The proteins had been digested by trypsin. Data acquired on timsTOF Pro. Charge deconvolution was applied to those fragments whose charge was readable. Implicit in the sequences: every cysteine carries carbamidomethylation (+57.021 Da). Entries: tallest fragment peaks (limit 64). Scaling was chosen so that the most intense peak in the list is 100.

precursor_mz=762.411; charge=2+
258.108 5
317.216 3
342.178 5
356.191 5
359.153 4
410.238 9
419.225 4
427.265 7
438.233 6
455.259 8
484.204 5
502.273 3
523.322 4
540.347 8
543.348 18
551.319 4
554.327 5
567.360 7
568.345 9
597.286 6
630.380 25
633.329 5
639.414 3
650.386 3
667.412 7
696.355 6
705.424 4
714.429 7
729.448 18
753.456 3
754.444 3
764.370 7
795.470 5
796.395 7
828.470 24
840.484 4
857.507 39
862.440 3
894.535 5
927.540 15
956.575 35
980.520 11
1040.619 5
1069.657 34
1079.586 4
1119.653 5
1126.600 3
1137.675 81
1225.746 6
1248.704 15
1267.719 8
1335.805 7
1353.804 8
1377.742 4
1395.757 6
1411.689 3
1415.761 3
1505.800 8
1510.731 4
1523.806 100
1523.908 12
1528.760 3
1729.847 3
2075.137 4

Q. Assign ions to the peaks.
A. 317.216 is y3 +GLK, 567.360 is y5 +HL, 714.429 is y6 +F, 828.470 is y7 +N, 927.540 is y8 +V, 1040.619 is y9 +L, 1137.675 is y10 +P, 1395.757 is y12 +EE, 258.108 is b3 +AGE, 484.204 is b5 +EP, 597.286 is b6 +L, 696.355 is b7 +V, 1248.704 is y11-H2O

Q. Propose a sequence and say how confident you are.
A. AGEEPLVNFHLGLK - 0.99

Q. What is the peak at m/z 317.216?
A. Ion: y3. m/z: 317.216. Corresponds to the last 3 residues (GLK), charge 1+.

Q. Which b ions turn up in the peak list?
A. b3, b5, b6 and b7.